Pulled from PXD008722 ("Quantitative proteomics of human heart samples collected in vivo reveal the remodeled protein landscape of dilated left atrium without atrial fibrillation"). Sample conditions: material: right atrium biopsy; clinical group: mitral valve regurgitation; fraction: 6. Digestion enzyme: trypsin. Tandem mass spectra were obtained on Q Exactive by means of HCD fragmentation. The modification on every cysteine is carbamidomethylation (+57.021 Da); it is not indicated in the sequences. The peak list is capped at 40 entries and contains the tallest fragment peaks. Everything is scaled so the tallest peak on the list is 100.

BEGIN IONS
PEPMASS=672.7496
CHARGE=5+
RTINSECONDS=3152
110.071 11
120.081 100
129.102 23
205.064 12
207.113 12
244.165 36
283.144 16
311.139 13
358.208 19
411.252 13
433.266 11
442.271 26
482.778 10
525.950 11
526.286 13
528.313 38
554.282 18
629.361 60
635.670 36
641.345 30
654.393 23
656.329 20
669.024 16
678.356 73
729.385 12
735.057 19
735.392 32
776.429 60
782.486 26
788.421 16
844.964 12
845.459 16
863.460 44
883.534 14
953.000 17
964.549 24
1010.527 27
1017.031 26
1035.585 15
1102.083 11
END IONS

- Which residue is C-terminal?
  K (lysine).

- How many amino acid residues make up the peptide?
  Residues: 30.

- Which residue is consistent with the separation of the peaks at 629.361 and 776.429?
  The spacing of 147.068 matches phenylalanine (F), whose residue mass is 147.068.

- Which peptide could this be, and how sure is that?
  ARLEALKTPGTWNHITDQIGM(ox)FSFTGLNPK
Estimated confidence: 99%

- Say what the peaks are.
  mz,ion
110.07,Imm-H
120.08,Imm-F
129.10,y_1-H2O
205.06,GM(ox) internal
244.17,y_2
358.21,y_3
433.27,b_8-H2O++
442.27,b_8++
525.95,b_14+++
526.29,b_14+++ 13C
528.31,y_5
629.36,y_6
635.67,b_17+++
654.39,b_6
678.36,b_18+++
735.06,b_20+++
735.39,b_20+++ 13C
776.43,y_7
782.49,b_7
788.42,b_14++
844.96,b_15++
845.46,b_15++ 13C
863.46,y_8
883.53,b_8
953.00,b_17++
1010.53,y_9
1017.03,b_18++
1102.08,b_20++